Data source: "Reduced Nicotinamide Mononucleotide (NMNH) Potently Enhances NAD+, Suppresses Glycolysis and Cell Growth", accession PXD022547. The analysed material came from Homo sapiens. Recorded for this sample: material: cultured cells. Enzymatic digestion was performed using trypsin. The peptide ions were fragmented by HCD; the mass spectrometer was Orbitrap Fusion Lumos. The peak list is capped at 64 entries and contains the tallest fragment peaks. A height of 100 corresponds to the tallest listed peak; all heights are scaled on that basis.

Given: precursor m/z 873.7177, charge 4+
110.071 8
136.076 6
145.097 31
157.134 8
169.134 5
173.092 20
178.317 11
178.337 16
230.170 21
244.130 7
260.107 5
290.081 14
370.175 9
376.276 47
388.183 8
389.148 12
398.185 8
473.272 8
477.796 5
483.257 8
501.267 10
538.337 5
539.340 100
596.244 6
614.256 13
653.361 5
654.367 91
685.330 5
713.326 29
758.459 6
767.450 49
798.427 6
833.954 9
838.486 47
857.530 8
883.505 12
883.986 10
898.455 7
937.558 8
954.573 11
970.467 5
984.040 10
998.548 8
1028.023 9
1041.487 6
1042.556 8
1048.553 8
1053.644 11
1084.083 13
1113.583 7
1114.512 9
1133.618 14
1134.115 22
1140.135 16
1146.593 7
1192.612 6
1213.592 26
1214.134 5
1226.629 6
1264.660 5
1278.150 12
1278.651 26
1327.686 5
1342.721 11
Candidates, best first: {"TAASGIPYHSEVPVSLK(tmt)EAVC(cam)EVALDYK(tmt)": "confident, 99%"}
Mods: a TMT 6/10/11-plex tag on K17, carbamidomethylation on C21 and a TMT 6/10/11-plex tag on K28
Elemental formula: C151[13C]8H253N35[15N]2O48S
Share of listed intensity explained: 77%
Backbone bonds with an ion: 16 of 27
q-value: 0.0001
From protein: Spectrin beta chain, non-erythrocytic 1 (SPTBN1, Q01082)
Location: 2242-2269
Neutral mass: 3490.842 Da
What each peak is:
110.071 8 imm H
136.076 6 imm Y
145.097 31 a2
157.134 8 none
169.134 5 none
173.092 20 b2
178.317 11 none
178.337 16 none
230.170 21 intact tag
244.130 7 b3
260.107 5 internal VC(cam)
290.081 14 internal C(cam)E
370.175 9 b5-H2O
376.276 47 y1
388.183 8 b5
389.148 12 internal VC(cam)E
398.185 8 internal PYH
473.272 8 a6
477.796 5 none
483.257 8 b6-H2O
501.267 10 b6
538.337 5 none
539.340 100 y2
596.244 6 none
614.256 13 internal PYHSE
653.361 5 none
654.367 91 y3
685.330 5 none
713.326 29 internal PYHSEV
758.459 6 none
767.450 49 y4
798.427 6 none
833.954 9 none
838.486 47 y5
857.530 8 none
883.505 12 none
883.986 10 none
898.455 7 none
937.558 8 y6
954.573 11 none
970.467 5 none
984.040 10 b17++
998.548 8 none
1028.023 9 none
1041.487 6 none
1042.556 8 none
1048.553 8 b18++
1053.644 11 none
1084.083 13 b19++
1113.583 7 none
1114.512 9 b11
1133.618 14 b20++
1134.115 22 b20++ isotope
1140.135 16 y16++
1146.593 7 none
1192.612 6 none
1213.592 26 b12
1214.134 5 none
1226.629 6 y8
1264.660 5 none
1278.150 12 b22++
1278.651 26 b22++ isotope
1327.686 5 b23++
1342.721 11 none